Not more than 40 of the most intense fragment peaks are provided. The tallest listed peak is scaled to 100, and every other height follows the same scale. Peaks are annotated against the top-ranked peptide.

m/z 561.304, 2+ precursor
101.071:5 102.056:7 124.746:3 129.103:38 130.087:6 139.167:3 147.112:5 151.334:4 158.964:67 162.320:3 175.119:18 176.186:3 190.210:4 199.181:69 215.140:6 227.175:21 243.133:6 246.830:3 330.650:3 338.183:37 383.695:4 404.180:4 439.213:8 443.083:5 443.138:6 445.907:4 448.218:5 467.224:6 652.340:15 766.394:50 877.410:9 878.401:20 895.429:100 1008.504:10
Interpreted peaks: {"immonium E": 102.056, "y1": 175.119, "a2": 199.181, "internal-IE-CO": 215.140, "b2": 227.175, "internal-IE": 243.133, "y2": 338.183, "y6++": 383.695, "y7-H2O++": 439.213, "y7++": 448.218, "y3": 467.224, "y5": 652.340, "y6": 766.394, "y7-H2O": 877.410, "y7-NH3": 878.401, "y7": 895.429, "y8": 1008.504}
Proposed peptides:
  IIENGKEYR	confident
Molecular formula: C49H80N14O16
Theoretical neutral mass: 1120.5877 Da
Backbone bonds with an ion: 7 of 8
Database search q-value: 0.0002
Protein match: Aspartyl/glutamyl-tRNA(Asn/Gln) amidotransferase subunit B (gatB, A0A0B7GYJ2)
Location: 212-220
Precursor neutral mass: 1120.593 Da
Order not shown by the fragments: G5-K6

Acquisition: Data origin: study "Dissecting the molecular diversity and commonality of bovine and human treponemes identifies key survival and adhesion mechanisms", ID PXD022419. Sample details: material: cell pellet. Cleavage enzyme: trypsin. The spectra were recorded on Q Exactive.